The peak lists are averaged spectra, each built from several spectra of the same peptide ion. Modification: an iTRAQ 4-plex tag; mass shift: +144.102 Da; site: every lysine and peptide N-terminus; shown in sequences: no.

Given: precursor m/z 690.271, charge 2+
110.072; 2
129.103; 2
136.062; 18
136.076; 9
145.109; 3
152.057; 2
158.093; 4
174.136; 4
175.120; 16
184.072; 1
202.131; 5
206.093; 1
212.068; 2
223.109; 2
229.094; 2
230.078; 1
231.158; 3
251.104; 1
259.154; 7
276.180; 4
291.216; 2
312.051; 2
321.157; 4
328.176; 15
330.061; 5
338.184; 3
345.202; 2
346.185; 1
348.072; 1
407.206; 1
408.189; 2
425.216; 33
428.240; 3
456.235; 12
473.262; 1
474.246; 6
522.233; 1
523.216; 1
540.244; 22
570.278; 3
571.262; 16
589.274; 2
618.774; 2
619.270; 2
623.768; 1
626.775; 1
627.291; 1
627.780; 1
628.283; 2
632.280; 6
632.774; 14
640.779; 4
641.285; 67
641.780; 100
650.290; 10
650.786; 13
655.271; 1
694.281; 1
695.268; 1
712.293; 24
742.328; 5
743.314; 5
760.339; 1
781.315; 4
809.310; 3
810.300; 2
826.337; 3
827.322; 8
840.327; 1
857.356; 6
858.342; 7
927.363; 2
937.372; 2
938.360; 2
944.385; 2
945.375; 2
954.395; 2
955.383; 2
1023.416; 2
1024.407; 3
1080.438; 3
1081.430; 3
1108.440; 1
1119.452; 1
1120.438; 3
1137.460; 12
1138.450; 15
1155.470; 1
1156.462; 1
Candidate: GGS[Phospho]QNGDDSYR
ID confidence: 99%
Competing matches: none close
Mods: phosphorylation on S3 | Calculated mass: 1378.5272 Da | Share of listed intensity explained: 66% | Bond coverage: 10 of 10
Peak annotations:
136.076: Y immonium
145.109: intact tag
158.093: y1-NH3
174.136: a1
175.120: y1
202.131: b1
223.109: internal-SY-CO
231.158: a2
251.104: internal-SY
259.154: b2
321.157: y2-NH3
328.176: b3-H3PO4
338.184: y2
407.206: y3-H2O
408.189: y3-NH3
425.216: y3
456.235: b4-H3PO4
522.233: y4-H2O
523.216: y4-NH3
540.244: y4
570.278: b5-H3PO4
641.285: prec-H3PO4^2
641.780: prec-H3PO4^2+i
655.271: y5
694.281: y6-H2O
695.268: y6-NH3
712.293: y6
742.328: b7-H3PO4
809.310: y7-NH3
810.300: y7-NH3+i
826.337: y7
857.356: b8-H3PO4
937.372: y8-NH3
938.360: y8-NH3+i
944.385: b9-H3PO4
945.375: b9-H3PO4+i
954.395: y8
955.383: y8+i
1023.416: y9-H3PO4
1080.438: y10-H3PO4
1081.430: y10-H3PO4+i

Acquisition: The sample derives from Plasmodium falciparum. For these spectra the fragmentation method was HCD.